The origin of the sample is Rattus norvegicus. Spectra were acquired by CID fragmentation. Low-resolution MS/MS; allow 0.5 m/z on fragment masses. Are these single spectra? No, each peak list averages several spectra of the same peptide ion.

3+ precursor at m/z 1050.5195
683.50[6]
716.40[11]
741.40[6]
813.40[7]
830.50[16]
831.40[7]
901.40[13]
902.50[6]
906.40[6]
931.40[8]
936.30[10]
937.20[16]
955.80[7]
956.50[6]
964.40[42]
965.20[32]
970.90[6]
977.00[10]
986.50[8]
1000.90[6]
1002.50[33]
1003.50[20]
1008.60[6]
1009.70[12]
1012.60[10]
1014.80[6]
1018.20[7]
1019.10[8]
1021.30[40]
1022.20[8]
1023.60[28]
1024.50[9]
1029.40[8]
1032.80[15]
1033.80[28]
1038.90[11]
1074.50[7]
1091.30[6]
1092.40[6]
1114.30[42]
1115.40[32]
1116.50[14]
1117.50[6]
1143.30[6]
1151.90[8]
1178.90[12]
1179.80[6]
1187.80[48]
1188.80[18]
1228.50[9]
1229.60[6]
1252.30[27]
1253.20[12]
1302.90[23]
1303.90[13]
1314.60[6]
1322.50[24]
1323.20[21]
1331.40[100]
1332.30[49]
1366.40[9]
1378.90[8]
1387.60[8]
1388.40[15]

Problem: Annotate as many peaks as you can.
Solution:
1331.40: y23++
1187.80: y20++
964.40: y17++
1114.30: y19++
1021.30: y18++
1002.50: y9
1252.30: y21++
1302.90: y22++
1003.50: y9 M+1
830.50: y7
901.40: y8
716.40: y6
936.30: y16++
1228.50: y11
1378.90: y24-H2O++
1387.60: y24++
1018.20: b18++
831.40: y7 M+1
1074.50: b19++
1229.60: y11 M+1
906.40: b9-NH3
683.50: y12++
902.50: y8 M+1
1092.40: b10-NH3

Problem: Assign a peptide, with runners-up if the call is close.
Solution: GFGNLGTEFWLGNDYLHLLTANGNQELR [almost certain]

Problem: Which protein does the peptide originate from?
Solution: Ficolin-1 (Fcn1, Q9WTS8), residues 186 to 213.

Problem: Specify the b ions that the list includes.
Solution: b18 and b19.

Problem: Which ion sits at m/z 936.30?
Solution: The signal at m/z 936.30 is annotated y16++: the last 16 residues (NDYLHLLTANGNQELR), charge 2+.